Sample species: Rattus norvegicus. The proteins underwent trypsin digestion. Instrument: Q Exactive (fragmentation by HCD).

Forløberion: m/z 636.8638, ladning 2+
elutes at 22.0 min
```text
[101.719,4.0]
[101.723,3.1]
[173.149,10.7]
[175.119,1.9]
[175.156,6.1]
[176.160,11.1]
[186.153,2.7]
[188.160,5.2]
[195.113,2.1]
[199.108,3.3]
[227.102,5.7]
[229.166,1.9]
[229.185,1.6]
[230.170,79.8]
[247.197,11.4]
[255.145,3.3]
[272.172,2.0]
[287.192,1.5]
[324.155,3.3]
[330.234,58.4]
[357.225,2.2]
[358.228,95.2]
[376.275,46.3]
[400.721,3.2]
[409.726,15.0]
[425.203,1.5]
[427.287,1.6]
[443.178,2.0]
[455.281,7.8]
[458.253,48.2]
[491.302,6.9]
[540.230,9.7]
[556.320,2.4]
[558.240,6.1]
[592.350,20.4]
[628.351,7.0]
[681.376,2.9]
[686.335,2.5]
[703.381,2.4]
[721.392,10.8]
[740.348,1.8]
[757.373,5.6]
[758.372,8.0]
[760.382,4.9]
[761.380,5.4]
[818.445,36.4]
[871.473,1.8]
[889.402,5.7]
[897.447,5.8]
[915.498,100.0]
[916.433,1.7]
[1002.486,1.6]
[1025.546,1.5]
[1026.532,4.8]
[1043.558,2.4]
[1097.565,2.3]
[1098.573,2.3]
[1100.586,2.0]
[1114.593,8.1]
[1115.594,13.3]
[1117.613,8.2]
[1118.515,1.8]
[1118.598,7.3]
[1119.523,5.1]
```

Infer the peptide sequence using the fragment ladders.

For precursor m/z 636.8638 and charge 2+: neutral mass 1271.713 Da.

y series | from C-terminus | start H2O + H+ (19.018):
y1 376.275: +357.257 = K(+229.16)
y2 491.302: +115.027 = D
y3 592.350: +101.048 = T
y4 721.392: +129.042 = E
y5 818.445: +97.053 = P
y6 915.498: +97.053 = P
End of the y ladder to MH+: 357.22 = Q with the terminal +229.16

b ions in order from the N-terminus, measured from a proton (1.007):
b1 358.228: +357.221 = Q with the terminal +229.16
b2 455.281: +97.053 = P
b4 681.376: +226.095 = a gap, perhaps E + P
b6 897.447: +216.071 = a gap, perhaps D + T, or E + S
From the last b ion up to MH+ less water: 357.26 = K(+229.16)

The match is [TMT6plex]-QPPETDK[TMT6plex] (calculated mass 1271.713 Da).

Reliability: confident
Fragment matches:
- y1, 376.275
- y2, 491.302
- y3, 592.350
- y4, 721.392
- y5, 818.445
- y5++, 409.726
- y6, 915.498
- y6++, 458.253
- b1, 358.228
- b2, 455.281
- b4, 681.376
- b6, 897.447
- y4-H2O, 703.381
- y5-H2O++, 400.721
- a1, 330.234
- a2, 427.287
- prec-NH3++, 628.351
- internal PP, 195.113
- internal PE-CO, 199.108
- internal PE, 227.102
- internal PPE, 324.155
- internal PPET, 425.203
- internal PETD, 443.178
- internal PPETD, 540.230
- whole tag, 230.170